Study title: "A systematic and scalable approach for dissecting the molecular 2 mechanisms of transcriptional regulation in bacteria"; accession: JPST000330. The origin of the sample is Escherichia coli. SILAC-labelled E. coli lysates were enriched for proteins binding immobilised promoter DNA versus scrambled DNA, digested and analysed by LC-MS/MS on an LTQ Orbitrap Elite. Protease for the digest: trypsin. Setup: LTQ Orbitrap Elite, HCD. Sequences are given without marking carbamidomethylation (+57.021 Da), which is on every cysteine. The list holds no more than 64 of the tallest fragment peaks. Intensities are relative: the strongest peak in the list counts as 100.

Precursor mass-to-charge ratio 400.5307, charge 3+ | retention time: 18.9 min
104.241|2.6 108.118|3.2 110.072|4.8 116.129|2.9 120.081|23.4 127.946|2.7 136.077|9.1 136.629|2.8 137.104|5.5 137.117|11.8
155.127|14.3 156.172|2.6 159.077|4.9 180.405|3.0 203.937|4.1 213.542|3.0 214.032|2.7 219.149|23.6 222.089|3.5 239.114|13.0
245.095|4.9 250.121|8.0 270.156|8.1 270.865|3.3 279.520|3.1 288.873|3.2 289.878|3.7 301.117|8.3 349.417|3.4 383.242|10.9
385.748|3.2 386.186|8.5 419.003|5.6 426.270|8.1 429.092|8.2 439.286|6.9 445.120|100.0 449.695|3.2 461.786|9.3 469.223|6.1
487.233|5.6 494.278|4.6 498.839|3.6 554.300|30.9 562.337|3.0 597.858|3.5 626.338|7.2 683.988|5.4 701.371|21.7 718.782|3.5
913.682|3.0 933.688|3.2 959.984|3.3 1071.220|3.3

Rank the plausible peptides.
THFTSGGELDK(+8.01) 99%

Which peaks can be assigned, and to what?
imm H 110.07 | imm F 120.08 | y1-H2O 137.12 | y1 155.13 | b2 239.11 | y2 270.16 | y3 383.24 | b3 386.19 | b4-H2O 469.22 | b4 487.23 | y4-H2O 494.28

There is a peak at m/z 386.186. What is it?
The peak at m/z 386.186 belongs to b3, i.e. the first 3 residues (THF), charge 1+.

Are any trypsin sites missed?
There are none.

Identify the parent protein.
Thiosulfate-binding protein (cysP, P16700), residues 321 to 331.

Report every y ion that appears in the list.
y1, y2 and y3.